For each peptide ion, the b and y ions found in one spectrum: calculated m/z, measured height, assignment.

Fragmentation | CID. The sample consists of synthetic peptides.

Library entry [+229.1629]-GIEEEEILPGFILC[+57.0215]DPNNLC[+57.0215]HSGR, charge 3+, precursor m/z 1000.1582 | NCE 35
319.17 4 y3
400.28 1 b2
422.20 1 y7^2+
456.23 7 y4
479.22 1 y8^2+
527.75 62 y9^2+
529.32 9 b3
585.26 4 y10^2+
616.26 17 y5
658.36 7 b4
665.27 5 y11^2+
721.82 11 y12^2+
729.35 6 y6
778.36 3 y13^2+
787.40 6 b5
843.39 7 y7
851.89 3 y14^2+
916.45 32 b6
928.93 59 y16^2+
957.43 5 y8
985.47 3 y17^2+
1029.53 35 b7
1042.01 1 y18^2+
1054.48 37 y9
1106.54 2 y19^2+
1142.61 100 b8
1169.51 13 y10
1171.06 4 y20^2+
1235.58 3 y21^2+
1239.67 1 b9
1296.69 4 b10
1329.54 21 y11
1340.65 5 b21^2+
1384.17 5 b22^2+
1412.68 2 b23^2+
1442.63 18 y12
1443.76 17 b11
1555.71 6 y13
1556.84 9 b12
1669.93 3 b13
1759.80 1 y15
1856.85 11 y16
1944.98 15 b15

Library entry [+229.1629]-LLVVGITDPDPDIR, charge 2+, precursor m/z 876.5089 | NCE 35
288.20 39 y2
343.25 4 b1
456.34 8 b2
500.28 70 y4
555.41 15 b3
654.48 15 b4
711.50 7 b5
712.36 77 y6
824.58 12 b6
827.39 2 y7
925.63 6 b7
928.44 3 y8
1040.66 100 b8
1041.52 40 y9
1098.54 8 y10
1197.61 8 y11
1252.73 60 b10
1296.68 4 y12
1409.76 3 y13
1464.81 17 b12
1577.90 1 b13

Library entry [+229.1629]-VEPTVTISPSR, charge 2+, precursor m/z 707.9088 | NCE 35
329.24 22 b1
359.20 4 y3
430.75 12 y8^2+
446.24 6 y4
458.28 57 b2
555.33 1 b3
559.32 5 y5
656.38 5 b4
660.37 9 y6
755.45 12 b5
759.44 3 y7
856.50 11 b6
860.48 2 y8
957.54 100 y9
969.58 14 b7
1056.61 26 b8
1086.58 42 y10
1240.70 6 b10

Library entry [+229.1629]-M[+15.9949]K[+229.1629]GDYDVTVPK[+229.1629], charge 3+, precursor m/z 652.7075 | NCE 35
453.76 28 b4^2+
473.33 100 y2
572.40 11 y3
592.80 67 b6^2+
642.34 17 b7^2+
673.44 17 y4
692.86 33 b8^2+
734.46 17 b2
742.40 44 b9^2+
772.51 33 y5
1050.60 17 y7

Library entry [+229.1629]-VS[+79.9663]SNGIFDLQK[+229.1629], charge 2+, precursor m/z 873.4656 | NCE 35
329.24 12 b1
376.28 34 y1
496.24 8 b2
496.80 3 y6^2+
504.33 12 y2
525.31 1 y7^2+
582.33 2 y8^2+
583.27 3 b3
617.42 100 y3
625.85 2 y9^2+
697.31 10 b4
709.35 2 y10^2+
732.45 20 y4
754.33 7 b5
867.42 1 b6
879.51 18 y5
992.60 8 y6
1014.49 10 b7
1049.62 19 y7
1129.51 40 b8
1163.66 12 y8
1242.60 6 b9
1250.69 30 y9
1370.66 12 b10
1417.69 5 y10

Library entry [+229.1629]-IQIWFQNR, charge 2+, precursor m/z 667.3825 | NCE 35
289.16 3 y2
343.25 49 b1
375.69 2 y5^2+
417.22 9 y3
471.31 75 b2
564.29 26 y4
584.40 77 b3
750.37 56 y5
770.48 62 b4
863.45 39 y6
917.54 33 b5
991.51 100 y7
1045.60 23 b6
1159.65 27 b7

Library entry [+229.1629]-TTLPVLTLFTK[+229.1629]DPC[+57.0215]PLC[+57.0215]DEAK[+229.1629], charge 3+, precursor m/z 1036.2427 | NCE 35
331.22 1 b1
376.28 3 y1
432.27 5 b2
447.31 2 y2
545.35 9 b3
576.36 8 y3
659.82 1 y9^2+
691.38 1 y4
741.47 4 b5
837.53 7 b11^2+
851.41 2 y5
854.55 3 b6
895.05 100 b12^2+
895.96 23 y11^2+
943.57 1 b13^2+
946.49 3 y12^2+
955.60 2 b7
1020.02 2 y13^2+
1061.55 7 y7
1068.69 1 b8
1076.56 2 y14^2+
1127.09 1 y15^2+
1128.66 2 b16^2+
1183.63 2 y16^2+
1215.76 2 b9
1221.58 1 y8
1266.19 13 b18^2+
1281.69 24 y18^2+
1316.80 1 b10
1318.63 46 y9
1330.71 5 b19^2+
1338.23 4 y19^2+
1366.23 1 b20^2+
1388.76 5 y20^2+
1433.66 5 y10
1789.09 3 b12
1790.92 2 y11

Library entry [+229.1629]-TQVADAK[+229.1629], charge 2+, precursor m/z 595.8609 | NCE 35
331.22 9 b1
376.28 16 y1
447.31 100 y2
459.28 13 b2
558.34 17 b3
562.34 10 y3
629.38 8 b4
633.38 20 y4
732.45 11 y5
744.41 94 b5
815.45 19 b6
860.50 9 y6

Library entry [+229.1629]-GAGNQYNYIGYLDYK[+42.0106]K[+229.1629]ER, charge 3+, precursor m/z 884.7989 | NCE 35
287.19 2 b1
331.21 1 y3^2+
358.23 4 b2
415.25 4 b3
416.27 2 y4^2+
497.80 100 y5^2+
529.29 9 b4
555.31 5 y6^2+
611.85 5 y7^2+
657.35 23 b5
661.42 4 y3
693.38 6 y8^2+
721.90 8 y9^2+
778.44 11 y10^2+
820.42 13 b6
831.52 6 y4
859.97 5 y11^2+
916.99 3 y12^2+
934.46 24 b7
994.59 14 y5
996.49 3 b15^2+
998.52 7 y13^2+
1062.55 3 y14^2+
1097.52 18 b8
1109.62 13 y6
1119.57 3 y15^2+
1148.08 9 y16^2+
1175.12 3 b16^2+
1183.60 7 y17^2+
1210.61 11 b9
1222.70 9 y7
1239.64 46 b17^2+
1267.63 6 b10
1385.76 4 y8
1430.69 3 b11
1442.78 17 y9
1543.77 2 b12
1555.87 4 y10
1658.80 15 b13
1718.93 1 y11